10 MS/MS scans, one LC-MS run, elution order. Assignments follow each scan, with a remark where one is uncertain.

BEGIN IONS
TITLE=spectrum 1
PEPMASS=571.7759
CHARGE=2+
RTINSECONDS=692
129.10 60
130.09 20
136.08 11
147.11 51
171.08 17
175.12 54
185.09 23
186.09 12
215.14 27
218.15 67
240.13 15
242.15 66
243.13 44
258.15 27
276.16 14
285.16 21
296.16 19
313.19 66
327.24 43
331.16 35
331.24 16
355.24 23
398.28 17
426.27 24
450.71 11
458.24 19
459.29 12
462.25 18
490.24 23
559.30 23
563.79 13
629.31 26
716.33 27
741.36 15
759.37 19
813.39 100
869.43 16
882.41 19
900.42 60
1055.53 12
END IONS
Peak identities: 175.12 -> y(1); 458.24 -> y(4); 629.31 -> y(6); 716.33 -> y(7); 813.39 -> y(8); 900.42 -> y(9); 450.71 -> y(9) 2+; 243.13 -> b(2); 882.41 -> y(9)-H2O; 215.14 -> a(2)
Best candidate: IESPSGNPADR
Confidence: 99%
Species: Homo sapiens | Order not fixed by the main ion series: I1-E2, G6-N7, P8-D10

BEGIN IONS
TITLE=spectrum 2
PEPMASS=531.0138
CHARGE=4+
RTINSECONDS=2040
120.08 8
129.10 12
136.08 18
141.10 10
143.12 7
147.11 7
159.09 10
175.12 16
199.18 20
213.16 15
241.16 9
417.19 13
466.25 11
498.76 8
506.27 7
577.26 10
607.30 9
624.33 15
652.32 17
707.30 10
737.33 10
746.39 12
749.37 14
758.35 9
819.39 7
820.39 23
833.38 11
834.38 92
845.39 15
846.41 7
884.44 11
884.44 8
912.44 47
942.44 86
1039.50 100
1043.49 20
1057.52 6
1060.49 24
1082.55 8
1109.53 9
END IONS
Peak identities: 175.12 -> y(1); 466.25 -> y(4); 758.35 -> y(6); 845.39 -> y(7); 942.44 -> y(8); 1039.50 -> y(9); 652.32 -> b(5); 749.37 -> b(6); 912.44 -> b(7); 1082.55 -> b(9); 819.39 -> b(14)-H2O 2+; 624.33 -> a(5); 884.44 -> a(7); 136.08 -> Y immonium; 159.09 -> W immonium
Best candidate: WDRPPPYVAPPSYEGPHR
Confidence: 99%
Species: Homo sapiens | Order not fixed by the main ion series: W1-P5, V8-A9, Y13-E14, G15-H17

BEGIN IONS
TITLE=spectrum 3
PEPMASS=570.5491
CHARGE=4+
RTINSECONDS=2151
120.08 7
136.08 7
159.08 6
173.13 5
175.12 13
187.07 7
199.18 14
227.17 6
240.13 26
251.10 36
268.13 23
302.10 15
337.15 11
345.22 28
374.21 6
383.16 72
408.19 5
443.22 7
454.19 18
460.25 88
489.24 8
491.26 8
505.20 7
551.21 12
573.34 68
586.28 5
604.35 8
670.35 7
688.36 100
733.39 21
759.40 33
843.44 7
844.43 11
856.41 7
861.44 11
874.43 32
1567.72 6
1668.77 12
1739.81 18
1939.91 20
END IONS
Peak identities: 175.12 -> y(1); 374.21 -> y(3); 489.24 -> y(4); 1567.72 -> y(14); 1668.77 -> y(15); 1739.81 -> y(16); 1939.91 -> y(18); 227.17 -> b(2); 199.18 -> a(2)
Best candidate: ILISLATGHREEGGENLDQAR
Confidence: 90%
Species: Homo sapiens | Order not fixed by the main ion series: S4-L5, G8-L17, Q19-A20
Likely co-fragmented peptide: DYQELMNVK, charge 2, m/z 570.27; its peaks: 491.26 -> y(4); 604.35 -> y(5); 733.39 -> y(6); 861.44 -> y(7)

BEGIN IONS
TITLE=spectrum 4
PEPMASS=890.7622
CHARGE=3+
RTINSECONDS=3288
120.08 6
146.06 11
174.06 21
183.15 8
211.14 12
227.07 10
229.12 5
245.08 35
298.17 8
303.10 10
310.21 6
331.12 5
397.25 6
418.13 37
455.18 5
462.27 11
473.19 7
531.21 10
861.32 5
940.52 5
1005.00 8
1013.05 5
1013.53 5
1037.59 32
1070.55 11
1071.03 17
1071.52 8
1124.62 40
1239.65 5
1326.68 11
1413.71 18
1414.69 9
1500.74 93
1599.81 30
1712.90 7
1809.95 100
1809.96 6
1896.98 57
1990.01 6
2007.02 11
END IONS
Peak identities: 462.27 -> y(4); 1037.59 -> y(9); 1124.62 -> y(10); 1239.65 -> y(11); 1326.68 -> y(12); 1413.71 -> y(13); 1500.74 -> y(14); 1599.81 -> y(15); 1712.90 -> y(16); 1809.95 -> y(17); 1896.98 -> y(18); 1070.55 -> y(20) 2+; 174.06 -> b(1); 303.10 -> b(2); 418.13 -> b(3); 531.21 -> b(4); 2007.02 -> y(19)-H2O; 146.06 -> a(1); 183.15 -> int(PL-CO); 211.14 -> int(PL); 227.07 -> int(ED-H2O); 229.12 -> int(DL); 245.08 -> int(ED); 298.17 -> int(SPL); 310.21 -> int(PLV); 331.12 -> int(DQS); 397.25 -> int(SPLV); 473.19 -> int(EDLD); 120.08 -> F immonium
Best candidate: (ac)-MEDLDQSPLVSSSDSPPRPQPAFK
Confidence: 99%
Species: Homo sapiens | Order not fixed by the main ion series: D5-Q6, P16-Q20, P21-K24

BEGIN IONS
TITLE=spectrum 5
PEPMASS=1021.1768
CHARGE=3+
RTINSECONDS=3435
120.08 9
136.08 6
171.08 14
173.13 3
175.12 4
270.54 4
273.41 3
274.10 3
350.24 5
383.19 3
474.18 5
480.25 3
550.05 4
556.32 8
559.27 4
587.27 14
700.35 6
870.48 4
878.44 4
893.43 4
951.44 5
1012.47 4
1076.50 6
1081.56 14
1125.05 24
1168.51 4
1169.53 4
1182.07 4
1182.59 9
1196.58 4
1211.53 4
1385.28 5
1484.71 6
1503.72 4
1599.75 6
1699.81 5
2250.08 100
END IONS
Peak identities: 175.12 -> y(1); 556.32 -> y(5); 1081.56 -> y(10); 1196.58 -> y(11); 1484.71 -> y(13); 1599.75 -> y(14); 1076.50 -> y(20) 2+; 1125.05 -> y(21) 2+; 274.10 -> b(3); 474.18 -> b(5); 587.27 -> b(6); 700.35 -> b(7); 559.27 -> a(6); 480.25 -> int(PPDAV)
Best candidate: SGEEALIIPPDAVAVDC(cam)KDPDDVVPVGQR
Confidence: 90%
Species: Homo sapiens | Order not fixed by the main ion series: S1-E3, E4-A5, P10-V15, C17-K18, P20-V24, P25-Q28

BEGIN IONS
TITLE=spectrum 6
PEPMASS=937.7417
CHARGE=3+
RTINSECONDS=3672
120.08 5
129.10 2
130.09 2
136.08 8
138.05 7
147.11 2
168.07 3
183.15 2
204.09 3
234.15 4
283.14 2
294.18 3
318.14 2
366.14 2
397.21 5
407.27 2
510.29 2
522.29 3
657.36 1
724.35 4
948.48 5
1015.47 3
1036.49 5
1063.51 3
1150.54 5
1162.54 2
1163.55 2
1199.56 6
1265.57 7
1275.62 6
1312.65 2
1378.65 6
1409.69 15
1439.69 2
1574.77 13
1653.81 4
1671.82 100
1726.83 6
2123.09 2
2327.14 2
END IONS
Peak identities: 1036.49 -> y(9); 1199.56 -> y(10); 1312.65 -> y(11); 1409.69 -> y(12); 1726.83 -> y(15); 283.14 -> a(2); 120.08 -> F immonium; 136.08 -> Y immonium
Best candidate: YFC(cam)C(cam)GSYFPGYPIYGTNFHGTFR
Confidence: 60%

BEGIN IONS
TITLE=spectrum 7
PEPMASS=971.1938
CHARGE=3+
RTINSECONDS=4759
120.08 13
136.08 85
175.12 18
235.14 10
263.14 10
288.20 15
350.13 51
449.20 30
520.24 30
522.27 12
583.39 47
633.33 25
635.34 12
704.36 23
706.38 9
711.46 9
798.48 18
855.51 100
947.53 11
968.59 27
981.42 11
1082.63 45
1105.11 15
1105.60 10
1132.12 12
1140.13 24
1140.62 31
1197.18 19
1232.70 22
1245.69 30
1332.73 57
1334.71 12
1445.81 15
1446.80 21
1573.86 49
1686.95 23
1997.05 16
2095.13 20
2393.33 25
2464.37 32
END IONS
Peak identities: 175.12 -> y(1); 288.20 -> y(2); 583.39 -> y(5); 711.46 -> y(6); 798.48 -> y(7); 855.51 -> y(8); 968.59 -> y(9); 1082.63 -> y(10); 1245.69 -> y(11); 1332.73 -> y(12); 1445.81 -> y(13); 1573.86 -> y(14); 1686.95 -> y(15); 2095.13 -> y(19); 1140.13 -> y(21) 2+; 350.13 -> b(3); 449.20 -> b(4); 520.24 -> b(5); 633.33 -> b(6); 704.36 -> b(7); 235.14 -> int(YV-CO); 263.14 -> int(YV); 136.08 -> Y immonium
Best candidate: ADYVALAIVDGHLQLSYNLGSQPVVLR
Confidence: 99%
Species: Homo sapiens | Order not fixed by the main ion series: A1-Y3, V9-H12, P23-V25

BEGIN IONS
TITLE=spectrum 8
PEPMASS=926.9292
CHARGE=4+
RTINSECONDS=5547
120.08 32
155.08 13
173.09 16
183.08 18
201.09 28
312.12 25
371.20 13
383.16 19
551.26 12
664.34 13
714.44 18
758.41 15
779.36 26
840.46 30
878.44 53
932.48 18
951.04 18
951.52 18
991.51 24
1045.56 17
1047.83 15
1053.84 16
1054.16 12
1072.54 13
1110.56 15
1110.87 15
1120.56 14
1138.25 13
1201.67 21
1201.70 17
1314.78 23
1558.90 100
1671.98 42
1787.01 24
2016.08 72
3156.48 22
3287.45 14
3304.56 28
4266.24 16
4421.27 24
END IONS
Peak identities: 371.20 -> y(3); 840.46 -> y(7); 3304.56 -> y(28); 201.09 -> b(2); 3287.45 -> y(28)-NH3; 183.08 -> b(2)-H2O; 312.12 -> b(3)-H2O; 383.16 -> b(4)-H2O; 173.09 -> a(2); 120.08 -> F immonium
Best candidate: EAEAFC(cam)EEFGAHLASFAHIEEENFVNELLHSK
Confidence: 60%

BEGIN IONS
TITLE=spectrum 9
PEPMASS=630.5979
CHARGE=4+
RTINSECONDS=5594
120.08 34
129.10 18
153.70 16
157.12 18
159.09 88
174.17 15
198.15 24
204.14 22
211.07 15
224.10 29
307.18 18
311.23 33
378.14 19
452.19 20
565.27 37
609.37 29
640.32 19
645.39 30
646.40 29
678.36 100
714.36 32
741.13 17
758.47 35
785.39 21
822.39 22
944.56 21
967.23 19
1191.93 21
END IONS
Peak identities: 204.14 -> y(2); 645.39 -> y(6); 758.47 -> y(7); 944.56 -> y(8); 452.19 -> b(4); 565.27 -> b(5); 678.36 -> b(6); 129.10 -> y(1)-H2O; 159.09 -> W immonium
Best candidate: HEANLLPMKEDLALWLTNLLGK
Confidence: 90%
Species: Homo sapiens | Order not fixed by the main ion series: H1-N4, P7-L14, T17-L20, G21-K22

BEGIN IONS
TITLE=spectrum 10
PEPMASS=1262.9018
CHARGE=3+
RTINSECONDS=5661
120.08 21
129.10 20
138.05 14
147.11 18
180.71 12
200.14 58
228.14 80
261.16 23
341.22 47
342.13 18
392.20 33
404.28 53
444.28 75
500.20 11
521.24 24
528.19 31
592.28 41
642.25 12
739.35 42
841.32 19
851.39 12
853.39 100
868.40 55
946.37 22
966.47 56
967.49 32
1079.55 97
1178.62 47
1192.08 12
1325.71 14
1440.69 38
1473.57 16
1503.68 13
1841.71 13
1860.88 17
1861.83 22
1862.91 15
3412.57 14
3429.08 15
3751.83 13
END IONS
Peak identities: 147.11 -> y(1); 261.16 -> y(2); 392.20 -> y(3); 521.24 -> y(4); 592.28 -> y(5); 853.39 -> y(7); 966.47 -> y(8); 1079.55 -> y(9); 1178.62 -> y(10); 1325.71 -> y(11); 1440.69 -> y(12); 1860.88 -> y(16); 228.14 -> b(2); 341.22 -> b(3); 739.35 -> b(7); 868.40 -> b(8); 129.10 -> y(1)-H2O; 851.39 -> b(8)-NH3; 200.14 -> a(2); 528.19 -> int(PDEGE); 120.08 -> F immonium
Best candidate: NILPDEGEPTDEETTGDISDSMDFVLLNFAEMNK
Confidence: 90%
Species: Homo sapiens | Order not fixed by the main ion series: N1-I2, P4-G7, P9-I18, S19-M22, N28-F29

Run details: organism=Homo sapiens. Recorded for this sample: material: laser-microdissected glomeruli (FFPE kidney biopsy). The protease used was trypsin.